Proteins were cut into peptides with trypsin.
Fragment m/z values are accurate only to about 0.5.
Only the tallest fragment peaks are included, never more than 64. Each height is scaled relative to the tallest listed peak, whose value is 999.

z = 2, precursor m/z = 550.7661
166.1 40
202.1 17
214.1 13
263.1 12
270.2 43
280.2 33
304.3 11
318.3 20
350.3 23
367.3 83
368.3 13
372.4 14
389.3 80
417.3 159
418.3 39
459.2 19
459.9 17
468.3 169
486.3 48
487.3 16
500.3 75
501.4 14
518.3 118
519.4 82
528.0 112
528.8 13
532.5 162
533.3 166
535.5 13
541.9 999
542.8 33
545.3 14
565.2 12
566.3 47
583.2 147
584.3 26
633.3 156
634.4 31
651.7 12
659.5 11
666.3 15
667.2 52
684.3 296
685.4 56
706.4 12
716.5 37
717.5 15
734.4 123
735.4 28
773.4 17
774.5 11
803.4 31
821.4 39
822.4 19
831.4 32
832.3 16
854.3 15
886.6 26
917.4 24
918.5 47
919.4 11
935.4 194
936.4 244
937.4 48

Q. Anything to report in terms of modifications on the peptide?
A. No, there is none to report.

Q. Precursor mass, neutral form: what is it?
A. Multiplying (m/z − 1.00728) by 2 gives a neutral mass of 1099.518 Da.

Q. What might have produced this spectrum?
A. VGLFTDTSNF, 0.99

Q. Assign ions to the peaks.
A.
* 166.1 = y1 +F
* 280.2 = y2 +N
* 367.3 = y3 +S
* 468.3 = y4 +T
* 583.2 = y5 +D
* 684.3 = y6 +T
* 831.4 = y7 +F
* 270.2 = b3 +VGL
* 417.3 = b4 +F
* 518.3 = b5 +T
* 633.3 = b6 +D
* 734.4 = b7 +T
* 821.4 = b8 +S
* 935.4 = b9 +N
* 566.3 = y5-NH3
* 667.2 = y6-NH3
* 500.3 = b5-H2O
* 716.5 = b7-H2O
* 803.4 = b8-H2O
* 917.4 = b9-H2O
* 918.5 = b9-NH3
* 389.3 = a4
* 541.9 = precursor-H2O^2
* 368.3 = y3 iso1
* 418.3 = b4 iso1
* 501.4 = b5-H2O iso1
* 584.3 = y5 iso1
* 634.4 = b6 iso1
* 685.4 = y6 iso1
* 717.5 = b7-H2O iso1
* 735.4 = b7 iso1
* 822.4 = b8 iso1
* 832.3 = y7 iso1
* 919.4 = b9-NH3 iso1

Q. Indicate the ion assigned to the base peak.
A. m/z 541.9 represents precursor-H2O^2, namely the whole peptide after loss of water.

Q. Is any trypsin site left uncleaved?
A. The peptide contains none.